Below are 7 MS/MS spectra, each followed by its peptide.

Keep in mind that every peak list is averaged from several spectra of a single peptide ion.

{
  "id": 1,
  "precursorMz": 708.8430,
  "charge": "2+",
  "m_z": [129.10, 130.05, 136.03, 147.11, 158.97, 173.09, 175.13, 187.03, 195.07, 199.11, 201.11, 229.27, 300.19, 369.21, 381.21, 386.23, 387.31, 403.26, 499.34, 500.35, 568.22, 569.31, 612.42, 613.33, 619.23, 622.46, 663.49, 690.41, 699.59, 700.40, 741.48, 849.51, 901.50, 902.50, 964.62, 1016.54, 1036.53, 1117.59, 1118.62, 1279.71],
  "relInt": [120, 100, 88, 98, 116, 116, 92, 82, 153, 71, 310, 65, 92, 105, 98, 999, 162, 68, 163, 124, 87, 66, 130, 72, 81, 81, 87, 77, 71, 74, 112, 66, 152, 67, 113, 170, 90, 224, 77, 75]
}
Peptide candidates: {"AEVTDC(+57.02)ELIPGGR": "99%"}
Ion assignments: y4 = 386.23; b2 = 201.11; y10 = 1117.59; y9 = 1016.54; y5 = 499.34; y4 iso1 = 387.31; y8 = 901.50; y6 = 612.42; a2 = 173.09; y7 = 741.48; y4-NH3 = 369.21; b3 = 300.19; y1 = 175.13; y10 iso1 = 1118.62; y8 iso1 = 902.50

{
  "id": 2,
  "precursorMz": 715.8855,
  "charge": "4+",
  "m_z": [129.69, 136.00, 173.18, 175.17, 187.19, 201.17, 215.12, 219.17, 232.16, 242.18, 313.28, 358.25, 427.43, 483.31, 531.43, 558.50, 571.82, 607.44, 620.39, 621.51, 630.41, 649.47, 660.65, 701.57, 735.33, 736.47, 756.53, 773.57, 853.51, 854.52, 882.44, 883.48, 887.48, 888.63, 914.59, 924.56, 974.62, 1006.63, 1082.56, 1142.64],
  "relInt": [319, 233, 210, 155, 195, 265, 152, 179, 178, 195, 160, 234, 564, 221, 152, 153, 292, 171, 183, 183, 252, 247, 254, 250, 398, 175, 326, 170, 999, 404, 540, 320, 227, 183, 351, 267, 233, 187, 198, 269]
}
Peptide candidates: {"AAVAYEPNKPLVIEDVQVAPPQAGEVR": "90%"}
Ion assignments: y8 = 853.51; y8++ = 427.43; y8 iso1 = 854.52; y7 = 756.53; y9 = 924.56; imm Y = 136.00; b3 = 242.18; y10-NH3 = 1006.63; b4 = 313.28; y1 = 175.17; y5 = 531.43

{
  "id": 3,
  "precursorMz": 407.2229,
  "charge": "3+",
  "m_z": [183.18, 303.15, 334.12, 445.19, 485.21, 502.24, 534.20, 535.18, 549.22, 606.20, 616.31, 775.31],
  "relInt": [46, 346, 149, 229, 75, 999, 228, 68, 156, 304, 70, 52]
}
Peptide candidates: {"EHAPVALGAAGAR": "90%"}
Ion assignments: y6 = 502.24; y3 = 303.15; y5 = 445.19; b5 = 534.20; y6-NH3 = 485.21; b5 iso1 = 535.18; b8 = 775.31

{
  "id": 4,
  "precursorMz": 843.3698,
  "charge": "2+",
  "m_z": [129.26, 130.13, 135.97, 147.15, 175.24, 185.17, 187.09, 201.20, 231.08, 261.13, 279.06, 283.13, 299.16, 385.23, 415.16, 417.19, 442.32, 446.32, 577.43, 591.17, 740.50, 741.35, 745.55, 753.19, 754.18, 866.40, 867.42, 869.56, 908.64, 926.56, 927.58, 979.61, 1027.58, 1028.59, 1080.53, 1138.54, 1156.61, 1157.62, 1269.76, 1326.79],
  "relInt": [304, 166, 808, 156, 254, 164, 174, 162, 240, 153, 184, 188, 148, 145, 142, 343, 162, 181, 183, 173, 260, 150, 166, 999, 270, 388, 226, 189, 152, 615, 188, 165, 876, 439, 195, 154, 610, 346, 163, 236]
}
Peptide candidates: {"DDEGLETGEYMTAVR": "99%"}
Ion assignments: y9 = 1027.58; y8 = 926.56; y10 = 1156.61; y9 iso1 = 1028.59; y10 iso1 = 1157.62; b4 = 417.19; y6 = 740.50; y1 = 175.24; b2 = 231.08; y12 = 1326.79; y7 = 869.56; y8 iso1 = 927.58; y5 = 577.43; y4 = 446.32; y11 = 1269.76; y10-H2O = 1138.54; y8-H2O = 908.64; y6 iso1 = 741.35

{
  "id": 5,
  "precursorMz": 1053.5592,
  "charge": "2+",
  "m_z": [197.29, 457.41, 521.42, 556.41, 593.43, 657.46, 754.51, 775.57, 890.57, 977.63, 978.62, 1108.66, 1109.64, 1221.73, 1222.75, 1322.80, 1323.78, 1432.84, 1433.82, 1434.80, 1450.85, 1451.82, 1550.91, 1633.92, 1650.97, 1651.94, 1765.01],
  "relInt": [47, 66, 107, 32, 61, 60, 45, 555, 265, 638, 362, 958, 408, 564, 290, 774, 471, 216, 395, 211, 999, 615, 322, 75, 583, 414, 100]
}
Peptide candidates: {"ASALLTVQTLMSDLASLESR": "90%"}
Ion assignments: y13 = 1450.85; y10 = 1108.66; y12 = 1322.80; y9 = 977.63; y13 iso1 = 1451.82; y15 = 1650.97; y11 = 1221.73; y7 = 775.57; y12 iso1 = 1323.78; y15 iso1 = 1651.94; y10 iso1 = 1109.64; y13-NH3 = 1433.82; y9 iso1 = 978.62; y11 iso1 = 1222.75; y8 = 890.57; y13-H2O = 1432.84; y13-NH3 iso1 = 1434.80; y15-NH3 = 1633.92

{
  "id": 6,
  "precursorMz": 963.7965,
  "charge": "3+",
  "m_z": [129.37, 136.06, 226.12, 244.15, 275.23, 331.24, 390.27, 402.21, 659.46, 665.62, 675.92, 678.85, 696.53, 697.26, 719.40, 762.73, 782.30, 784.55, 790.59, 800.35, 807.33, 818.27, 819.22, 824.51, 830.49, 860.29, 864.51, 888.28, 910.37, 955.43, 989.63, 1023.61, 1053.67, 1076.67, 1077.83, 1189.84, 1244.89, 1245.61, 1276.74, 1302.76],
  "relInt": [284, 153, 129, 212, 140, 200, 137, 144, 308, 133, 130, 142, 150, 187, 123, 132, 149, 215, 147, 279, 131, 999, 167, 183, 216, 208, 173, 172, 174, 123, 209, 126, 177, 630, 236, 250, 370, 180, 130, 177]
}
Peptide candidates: {"ASQDPATIHEDVYDASLSTNDVAVDKK": "90%"}
Ion assignments: y10 = 1076.67; y23++ = 1244.89; y6 = 659.46; y11 = 1189.84; y10 iso1 = 1077.83; y23+++ = 830.49; b8 = 784.55; y9 = 989.63; y19++ = 1053.67; imm Y = 136.06; b4 = 402.21; y2 = 275.23; y3 = 390.27; y13-H2O++ = 665.62; b15++ = 807.33; y12 = 1276.74

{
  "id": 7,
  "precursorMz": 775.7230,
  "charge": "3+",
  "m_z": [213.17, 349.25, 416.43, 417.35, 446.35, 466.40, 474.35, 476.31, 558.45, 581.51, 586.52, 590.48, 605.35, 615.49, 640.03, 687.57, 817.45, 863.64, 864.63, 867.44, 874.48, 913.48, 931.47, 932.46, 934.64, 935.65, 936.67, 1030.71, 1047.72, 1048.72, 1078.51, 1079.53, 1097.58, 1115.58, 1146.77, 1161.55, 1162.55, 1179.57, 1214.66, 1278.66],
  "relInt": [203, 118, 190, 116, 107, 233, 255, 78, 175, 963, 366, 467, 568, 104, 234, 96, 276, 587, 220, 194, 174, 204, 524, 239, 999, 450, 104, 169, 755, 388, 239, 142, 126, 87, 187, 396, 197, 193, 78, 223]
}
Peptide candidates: {"EM(+15.99)RGDPDGGFTVLANYIGVLGK": "99%"}
Ion assignments: y9 = 934.64; b11-H2O++ = 581.51; y10 = 1047.72; y8 = 863.64; b5 = 605.35; b9 = 931.47; b11++ = 590.48; y9 iso1 = 935.65; b11-H2O = 1161.55; y10 iso1 = 1048.72; y6 = 586.52; b7 = 817.45; b9 iso1 = 932.46; b10 = 1078.51; b12++ = 640.03; b9++ = 466.40; b12 = 1278.66; y8 iso1 = 864.63; b9-H2O = 913.48; b11-H2O iso1 = 1162.55; b11 = 1179.57; y4 = 416.43; y11 = 1146.77; b8 = 874.48; y10-NH3 = 1030.71; b10 iso1 = 1079.53; y12-H2O++ = 615.49; b13-H2O++ = 687.57

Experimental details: The sample originates from Zea mays. Peptide fragmentation: HCD. Expect fragment mass errors of up to 0.5 m/z.